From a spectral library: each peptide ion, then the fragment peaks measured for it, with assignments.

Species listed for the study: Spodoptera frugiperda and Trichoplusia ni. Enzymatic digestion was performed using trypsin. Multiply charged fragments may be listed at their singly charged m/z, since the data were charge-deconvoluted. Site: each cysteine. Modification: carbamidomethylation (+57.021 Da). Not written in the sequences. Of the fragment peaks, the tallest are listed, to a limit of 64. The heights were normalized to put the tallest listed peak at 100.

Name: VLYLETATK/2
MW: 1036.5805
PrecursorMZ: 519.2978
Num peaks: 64
110.072 62
120.081 50
127.087 7
129.066 9
129.103 43 y(1)-H2O
130.087 18 y(1)-NH3
133.043 22
136.076 86 immonium Y
139.087 13
141.102 12
147.113 32 y(1)
155.082 9
156.077 34
157.097 11
158.092 8
166.061 7
167.082 15
169.097 10
169.134 28
171.113 9
175.119 36
183.149 42
185.092 7
185.165 100 a(2)
197.129 19
209.107 7
211.144 20
213.069 9
213.087 12
213.160 30 b(2)
214.087 15
215.139 10
221.095 7
230.096 10
235.120 26
242.150 18
243.134 18
248.161 16 y(2)
249.160 28
259.075 19
261.091 26
277.155 19
319.198 14 y(3)
326.171 8
377.203 8
391.748 8
420.245 21 y(4)
440.275 9
446.235 35
459.259 10
531.277 10 y(5)-H2O
549.289 22 y(5)
556.251 9
562.238 9
579.251 9
614.399 9
662.373 24 y(6)
665.313 9
685.436 10
693.313 9
726.367 7
782.489 43
790.482 13
825.436 46 y(7)
Probability correct: 0.99